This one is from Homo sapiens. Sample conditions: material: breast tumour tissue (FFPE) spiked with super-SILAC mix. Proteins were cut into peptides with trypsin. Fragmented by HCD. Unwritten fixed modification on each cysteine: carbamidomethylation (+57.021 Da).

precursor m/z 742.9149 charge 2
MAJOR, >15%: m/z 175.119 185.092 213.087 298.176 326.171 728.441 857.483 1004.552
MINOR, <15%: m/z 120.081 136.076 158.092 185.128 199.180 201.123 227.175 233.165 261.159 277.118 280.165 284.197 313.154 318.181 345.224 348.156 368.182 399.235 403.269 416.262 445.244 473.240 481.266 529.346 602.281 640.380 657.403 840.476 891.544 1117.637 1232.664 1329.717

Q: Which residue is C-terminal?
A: R = arginine.

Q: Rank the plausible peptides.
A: [Acetyl]-LPDIFEAQIAGLR (confidence 0.99)

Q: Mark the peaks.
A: 120.081 (imm(F)), 158.092 (y1-17), 175.119 (y1), 185.092 (int. PD-28), 185.128 (int. IA), 213.087 (int. PD), 233.165 (int. IF-28), 261.159 (int. IF), 277.118 (int. FE), 326.171 (int. PDI), 345.224 (y3), 348.156 (int. FEA), 368.182 (b3), 399.235 (y4-17), 416.262 (y4), 473.240 (int. PDIF), 481.266 (b4), 529.346 (y5), 602.281 (int. PDIFE), 640.380 (y6-17), 657.403 (y6), 728.441 (y7), 857.483 (y8), 1004.552 (y9), 1117.637 (y10), 1232.664 (y11), 1329.717 (y12)